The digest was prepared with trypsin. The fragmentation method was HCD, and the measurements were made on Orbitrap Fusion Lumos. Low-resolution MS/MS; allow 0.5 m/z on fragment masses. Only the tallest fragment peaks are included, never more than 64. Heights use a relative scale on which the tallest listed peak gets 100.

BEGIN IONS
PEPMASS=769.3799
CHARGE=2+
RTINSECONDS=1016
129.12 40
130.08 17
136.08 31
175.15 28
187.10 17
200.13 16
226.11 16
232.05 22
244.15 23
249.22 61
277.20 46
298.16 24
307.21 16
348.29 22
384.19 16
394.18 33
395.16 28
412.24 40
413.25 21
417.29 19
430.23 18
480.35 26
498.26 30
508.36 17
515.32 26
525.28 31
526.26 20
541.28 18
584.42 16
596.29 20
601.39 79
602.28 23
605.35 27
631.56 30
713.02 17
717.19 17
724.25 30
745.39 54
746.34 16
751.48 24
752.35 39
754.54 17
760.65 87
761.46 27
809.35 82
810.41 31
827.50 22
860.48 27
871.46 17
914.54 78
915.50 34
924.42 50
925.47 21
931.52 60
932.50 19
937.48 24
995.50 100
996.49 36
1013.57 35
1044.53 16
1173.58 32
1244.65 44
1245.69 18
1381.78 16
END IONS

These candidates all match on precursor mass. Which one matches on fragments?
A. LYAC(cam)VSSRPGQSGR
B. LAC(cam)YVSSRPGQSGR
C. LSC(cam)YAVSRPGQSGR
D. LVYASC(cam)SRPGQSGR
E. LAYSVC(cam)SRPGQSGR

Select A (LYAC(cam)VSSRPGQSGR).

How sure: 0.99
Marked peaks: 136.08 (immonium Y); 175.15 (y1); 232.05 (y2); 249.22 (a2); 277.20 (b2); 348.29 (b3); 430.23 (y4-NH3); 480.35 (a4); 508.36 (b4); 601.39 (y6); 602.28 (y6 13C); 631.56 (y12 2+); 713.02 (y13 2+); 760.65 (prec-H2O 2+); 827.50 (y8-NH3); 931.52 (y9); 932.50 (y9 13C); 937.48 (b8)